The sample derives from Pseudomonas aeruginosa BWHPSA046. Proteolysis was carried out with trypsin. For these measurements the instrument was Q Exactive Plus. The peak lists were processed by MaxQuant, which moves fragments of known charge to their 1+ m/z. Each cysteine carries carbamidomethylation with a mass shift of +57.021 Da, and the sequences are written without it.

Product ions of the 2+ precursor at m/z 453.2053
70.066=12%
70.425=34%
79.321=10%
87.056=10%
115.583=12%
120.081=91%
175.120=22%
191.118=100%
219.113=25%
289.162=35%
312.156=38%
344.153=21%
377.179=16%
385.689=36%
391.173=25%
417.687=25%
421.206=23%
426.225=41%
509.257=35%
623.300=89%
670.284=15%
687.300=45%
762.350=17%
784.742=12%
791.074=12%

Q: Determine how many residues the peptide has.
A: The peptide has 7 residues.

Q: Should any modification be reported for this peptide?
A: Yes, report oxidation on M4.

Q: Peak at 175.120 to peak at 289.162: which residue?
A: The spacing comes out at 114.042. That corresponds to asparagine (N), residue mass 114.043.

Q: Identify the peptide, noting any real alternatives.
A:
1) AFNM(+15.99)HNR | confident, 99%

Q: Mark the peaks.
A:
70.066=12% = ?
70.425=34% = ?
79.321=10% = ?
87.056=10% = imm. N
115.583=12% = ?
120.081=91% = imm. F
175.120=22% = y1
191.118=100% = a2
219.113=25% = b2
289.162=35% = y2
312.156=38% = y5-CH4SO(2+)
344.153=21% = y5(2+)
377.179=16% = ?
385.689=36% = y6-CH4SO(2+)
391.173=25% = ?
417.687=25% = y6(2+)
421.206=23% = precursor-CH4SO(2+)
426.225=41% = y3
509.257=35% = y4-CH4SO
623.300=89% = y5-CH4SO
670.284=15% = ?
687.300=45% = y5
762.350=17% = ?
784.742=12% = ?
791.074=12% = ?

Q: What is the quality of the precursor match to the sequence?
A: That is an error of -1.5 ppm, since the calculated m/z is 453.2060.

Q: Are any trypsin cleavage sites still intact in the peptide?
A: Count: 0.